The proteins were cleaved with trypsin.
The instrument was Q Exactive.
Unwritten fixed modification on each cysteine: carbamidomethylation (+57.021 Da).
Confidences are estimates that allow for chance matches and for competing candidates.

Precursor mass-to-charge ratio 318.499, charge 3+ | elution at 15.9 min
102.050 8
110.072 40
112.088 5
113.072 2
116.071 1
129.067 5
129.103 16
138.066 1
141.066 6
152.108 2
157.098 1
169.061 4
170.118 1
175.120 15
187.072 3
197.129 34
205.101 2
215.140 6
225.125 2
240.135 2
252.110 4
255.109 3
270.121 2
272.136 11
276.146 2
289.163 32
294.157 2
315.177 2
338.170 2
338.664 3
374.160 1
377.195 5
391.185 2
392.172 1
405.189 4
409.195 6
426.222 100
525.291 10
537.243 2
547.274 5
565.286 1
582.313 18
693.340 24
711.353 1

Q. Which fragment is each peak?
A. y1 (175.12) | y2 (289.16) | y3 (426.22) | y4 (525.29) | y5 (582.31) | y6 (711.35) | y2-NH3 (272.14) | y3-NH3 (409.20) | y3-NH3++ (205.10) | y5-NH3 (565.29) | y6-H2O (693.34) | b2-H2O (225.13) | a2 (215.14) | GV-CO internal (129.10) | GV internal (157.10) | EG-H2O internal (169.06) | EG internal (187.07) | HN internal (252.11) | GVH internal (294.16) | Imm-H (110.07) | Imm-R-NH3 (112.09)

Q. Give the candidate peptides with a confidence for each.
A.
1) ELEGVHNR [almost certain]

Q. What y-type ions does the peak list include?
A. y1, y2, y3, y4, y5 and y6.